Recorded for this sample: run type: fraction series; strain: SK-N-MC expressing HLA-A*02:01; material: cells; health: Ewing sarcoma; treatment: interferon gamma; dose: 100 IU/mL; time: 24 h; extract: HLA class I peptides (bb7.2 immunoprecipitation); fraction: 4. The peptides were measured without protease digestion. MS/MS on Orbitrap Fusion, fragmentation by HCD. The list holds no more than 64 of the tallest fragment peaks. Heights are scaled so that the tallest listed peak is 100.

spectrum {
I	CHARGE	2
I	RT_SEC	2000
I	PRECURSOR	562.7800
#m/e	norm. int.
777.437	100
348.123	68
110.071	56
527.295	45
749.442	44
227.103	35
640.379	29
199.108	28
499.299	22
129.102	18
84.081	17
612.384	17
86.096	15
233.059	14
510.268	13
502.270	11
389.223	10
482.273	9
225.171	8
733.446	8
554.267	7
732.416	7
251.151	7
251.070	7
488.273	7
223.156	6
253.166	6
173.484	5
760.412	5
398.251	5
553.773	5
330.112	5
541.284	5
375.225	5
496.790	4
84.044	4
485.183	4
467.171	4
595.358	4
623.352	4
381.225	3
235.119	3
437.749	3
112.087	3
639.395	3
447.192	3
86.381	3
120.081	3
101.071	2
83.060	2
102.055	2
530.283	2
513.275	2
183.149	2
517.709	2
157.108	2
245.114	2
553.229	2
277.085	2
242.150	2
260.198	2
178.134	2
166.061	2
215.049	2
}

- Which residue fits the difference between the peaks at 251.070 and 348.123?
  The spacing comes out at 97.053. That corresponds to proline (P), residue mass 97.053.

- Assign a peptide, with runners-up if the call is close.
  RLQEIHPEC
Probability: 99%
Close rivals: n/a

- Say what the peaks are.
  imm. E-H2O: 84.044
imm. L/I: 86.096
imm. Q: 101.071
imm. E: 102.055
imm. H: 110.071
imm. R-NH3: 112.087
internal PE-CO: 199.108
internal IH-CO: 223.156
internal PE: 227.103
y(2)-H2O: 233.059
internal HP: 235.119
internal LQ: 242.150
y(2): 251.070
internal IH: 251.151
b(2)-NH3: 253.166
y(3)-H2O: 330.112
y(3): 348.123
b(3)-NH3: 381.225
b(6)^2: 389.223
b(3): 398.251
b(7)^2: 437.749
y(4)-H2O: 467.171
y(4): 485.183
a(4): 499.299
b(8)^2: 502.270
b(4)-NH3: 510.268
b(4): 527.295
precursor-H2O^2: 553.773
precursor-NH3^2: 554.267
a(5): 612.384
b(5)-NH3: 623.352
b(5): 640.379
a(6): 749.442
b(6)-NH3: 760.412
b(6): 777.437

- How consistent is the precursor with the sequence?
  Taking 562.7795 as the calculated m/z, the error equals +0.9 ppm.

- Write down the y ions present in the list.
  y2, y3 and y4.

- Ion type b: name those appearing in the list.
  b3, b4, b5, b6, b7 and b8.

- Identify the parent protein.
  General transcription factor 3C polypeptide 1 (GTF3C1, Q12789), residues 309 to 317.